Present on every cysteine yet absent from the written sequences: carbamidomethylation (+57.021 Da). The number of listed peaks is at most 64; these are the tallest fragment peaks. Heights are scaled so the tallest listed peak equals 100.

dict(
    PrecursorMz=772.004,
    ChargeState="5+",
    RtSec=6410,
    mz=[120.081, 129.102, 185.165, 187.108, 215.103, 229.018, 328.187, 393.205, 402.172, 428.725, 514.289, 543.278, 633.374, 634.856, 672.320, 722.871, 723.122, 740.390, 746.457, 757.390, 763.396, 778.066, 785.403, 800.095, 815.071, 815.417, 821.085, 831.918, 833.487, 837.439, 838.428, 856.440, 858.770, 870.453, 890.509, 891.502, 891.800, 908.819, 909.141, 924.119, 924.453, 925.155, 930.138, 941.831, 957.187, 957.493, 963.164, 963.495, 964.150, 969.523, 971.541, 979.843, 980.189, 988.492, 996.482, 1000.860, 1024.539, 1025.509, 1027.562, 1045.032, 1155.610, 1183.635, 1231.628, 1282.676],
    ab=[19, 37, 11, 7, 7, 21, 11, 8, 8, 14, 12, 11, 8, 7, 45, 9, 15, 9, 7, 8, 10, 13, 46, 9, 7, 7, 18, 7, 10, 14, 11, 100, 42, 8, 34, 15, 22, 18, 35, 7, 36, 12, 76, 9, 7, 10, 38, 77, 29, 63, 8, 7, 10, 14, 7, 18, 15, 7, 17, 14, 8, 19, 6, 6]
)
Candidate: KDLADELALVDVIEDKLKGEM[+15.9949]MDLQHGSLFLRTP
Confidence: 50%
Other candidates: KDLADELALVDVIEDKLKGEMM[+15.9949]DLQHGSLFLRTP (50%)
Positional isomers that this scan does not fully resolve.
Protein's organism: Homo sapiens
Precursor neutral mass: 3854.984 Da
Annotated peaks under the best match:
120.081,F immonium
187.108,VD-28 internal
215.103,VD internal
328.187,LVD internal
393.205,b7^2+
428.725,b8^2+
514.289,y9^2+
543.278,b5
633.374,y5
634.856,y11^2+
672.320,b6
746.457,y6
778.066,y20^3+
785.403,b7
821.085,y21^3+
833.487,y7
838.428,b8-18
856.440,b8
858.770,y22^3+
890.509,y8
891.800,y23^3+
924.453,y16^2+
930.138,y24^3+
963.164,y25^3+
963.495,y25^3+ isotope
969.523,b9
988.492,y17^2+
1000.860,y26^3+
1024.539,y27^3+
1027.562,y9
1045.032,y18^2+
1183.635,b11
1282.676,b12

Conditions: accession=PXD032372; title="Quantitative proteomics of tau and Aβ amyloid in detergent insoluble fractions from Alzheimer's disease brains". Species: Homo sapiens. Recorded for this sample: material: frontal cortex; clinical group: Alzheimer's disease. The proteins were cleaved with Lys-N. Spectra were recorded on Orbitrap Eclipse using HCD fragmentation.